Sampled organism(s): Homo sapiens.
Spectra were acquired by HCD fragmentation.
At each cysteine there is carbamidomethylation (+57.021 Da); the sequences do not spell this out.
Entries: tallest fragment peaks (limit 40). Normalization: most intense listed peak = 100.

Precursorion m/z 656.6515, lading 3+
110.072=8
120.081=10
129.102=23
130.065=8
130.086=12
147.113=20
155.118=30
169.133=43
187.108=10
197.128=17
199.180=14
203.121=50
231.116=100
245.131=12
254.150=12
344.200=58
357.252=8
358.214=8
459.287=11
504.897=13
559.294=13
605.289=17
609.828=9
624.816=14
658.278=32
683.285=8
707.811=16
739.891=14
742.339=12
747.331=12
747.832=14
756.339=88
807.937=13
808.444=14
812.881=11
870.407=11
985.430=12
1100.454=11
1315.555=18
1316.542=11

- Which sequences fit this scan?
  VMLLPVGSADDGAHSQNEK
Confidence: 90%

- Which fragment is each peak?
  y1	147.113
y5	605.289
y8	870.407
y9	985.430
y10	1100.454
y13	1315.555
y13++	658.278
y14++	707.811
y15++	756.339
y16++	812.881
b2	231.116
b3	344.200
y1-H2O	129.102
y1-NH3	130.086
y15-H2O++	747.331
y15-NH3++	747.832
a2	203.121
internal-PV-CO	169.133
internal-PV	197.128
internal-ML	245.131
internal-PVG	254.150
internal-MLL	358.214
imm H	110.072

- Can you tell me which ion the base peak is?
  m/z 231.116, ion b2, the first 2 residues (VM), charge 1+.

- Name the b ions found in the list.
  b2 and b3.